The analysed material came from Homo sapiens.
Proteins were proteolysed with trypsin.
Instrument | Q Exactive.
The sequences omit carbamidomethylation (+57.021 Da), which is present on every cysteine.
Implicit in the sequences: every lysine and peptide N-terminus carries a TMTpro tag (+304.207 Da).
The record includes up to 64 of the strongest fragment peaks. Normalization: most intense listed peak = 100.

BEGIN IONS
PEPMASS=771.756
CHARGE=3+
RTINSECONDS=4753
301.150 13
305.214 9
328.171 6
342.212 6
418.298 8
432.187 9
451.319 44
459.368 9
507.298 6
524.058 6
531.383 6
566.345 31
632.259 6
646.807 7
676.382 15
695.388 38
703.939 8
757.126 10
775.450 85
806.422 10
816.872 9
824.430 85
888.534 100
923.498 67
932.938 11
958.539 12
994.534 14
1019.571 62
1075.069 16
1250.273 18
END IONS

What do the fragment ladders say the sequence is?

At charge 3+, a precursor m/z of 771.756 gives a neutral mass of 2312.246 Da.

y ladder, read from the C-terminal end, beginning with water plus a proton (19.018):
y1 451.319: +432.301 = K(+304.21)
y2 566.345: +115.026 = D
y3 695.388: +129.043 = E
y4 824.430: +129.042 = E
y5 923.498: +99.068 = V
y6 994.534: +71.036 = A
The whole peptide (MH+) lies 1318.72 above the last y ion, matching a gap (residues unknown)

Starting from a proton (1.007), the b series reads from the N-terminus:
b1 418.298: +417.291 = L/I with the terminal +304.21
b3 676.382: +258.084 = possibly E + E
b4 775.450: +99.068 = V
b5 888.534: +113.084 = L/I
b6 1019.571: +131.037 = M

Between the cleavages of b 1019.571 and y 994.534, by the precursor mass: 300.16 = a gap (residues unknown)

Putting the steps together: L<258.084>VLM<300.16>AVEEDK. This is not a full sequence. L is written for L/I.

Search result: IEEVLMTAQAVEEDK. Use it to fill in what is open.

EE accounts for the 258.084 gap (calc. 258.085).
TAQ accounts for the 300.16 gap (calc. 300.143).
The whole peptide comes to 2312.243 Da, against 2312.246 measured.

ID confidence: 99%
Annotated peaks: 301.150 int(TAQ) | 305.214 whole tag | 418.298 b1 | 432.187 int(MTAQ) | 451.319 y1 | 566.345 y2 | 676.382 b3 | 695.388 y3 | 775.450 b4 | 806.422 y4-H2O | 824.430 y4 | 888.534 b5 | 923.498 y5 | 994.534 y6 | 1019.571 b6